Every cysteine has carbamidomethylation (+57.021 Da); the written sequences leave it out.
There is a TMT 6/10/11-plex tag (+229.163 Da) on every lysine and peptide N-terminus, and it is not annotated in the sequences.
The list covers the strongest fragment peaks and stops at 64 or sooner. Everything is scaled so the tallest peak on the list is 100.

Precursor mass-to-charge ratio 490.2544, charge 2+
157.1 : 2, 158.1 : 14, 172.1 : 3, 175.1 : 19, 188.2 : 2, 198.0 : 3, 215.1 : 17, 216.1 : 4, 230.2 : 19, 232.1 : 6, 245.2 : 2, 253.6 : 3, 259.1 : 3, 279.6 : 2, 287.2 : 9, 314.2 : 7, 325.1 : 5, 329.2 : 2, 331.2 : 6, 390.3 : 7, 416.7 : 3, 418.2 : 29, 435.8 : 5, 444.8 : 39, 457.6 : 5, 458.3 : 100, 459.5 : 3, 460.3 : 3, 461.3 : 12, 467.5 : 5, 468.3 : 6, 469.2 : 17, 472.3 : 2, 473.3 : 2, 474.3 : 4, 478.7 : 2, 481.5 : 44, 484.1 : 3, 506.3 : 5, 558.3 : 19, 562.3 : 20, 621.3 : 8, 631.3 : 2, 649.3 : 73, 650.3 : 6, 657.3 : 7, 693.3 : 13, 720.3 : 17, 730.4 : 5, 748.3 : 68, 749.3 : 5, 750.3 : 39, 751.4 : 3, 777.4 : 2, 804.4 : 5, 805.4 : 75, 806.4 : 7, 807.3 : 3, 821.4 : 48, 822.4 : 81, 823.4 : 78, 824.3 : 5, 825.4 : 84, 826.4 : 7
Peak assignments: 157.1: y1-H2O | 158.1: y1-NH3 | 175.1: y1 | 215.1: y2-NH3 | 232.1: y2 | 259.1: a1 | 287.2: b1 | 314.2: y3-NH3 | 331.2: y3 | 390.3: a2 | 418.2: b2 | 461.3: a3 | 474.3: y4-NH3 | 481.5: precursor-H2O²⁺ | 562.3: y5 | 621.3: a4 | 631.3: b4-H2O | 649.3: b4 | 650.3: b4 13C | 693.3: y6 | 720.3: a5 | 730.4: b5-H2O | 748.3: b5 | 749.3: b5 13C | 777.4: a6 | 805.4: b6 | 806.4: b6 13C
Plausible peptides:
1. GMACVGR	strong, 95%
PTMs: only the fixed ones
Formula: C36[13C]4H71N12[15N]O11S2
Calculated monoisotopic mass: 978.4942 Da
Intensity explained: 43%
Bond coverage: 5 of 6
Neutral mass: 978.494 Da

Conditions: Sample source (organism): Homo sapiens. Recorded for this sample: fraction: 18. Proteins were subjected to digestion with trypsin. The instrument in this experiment was Orbitrap Fusion Lumos; ions were fragmented by CID. Fragment m/z values are accurate only to about 0.5.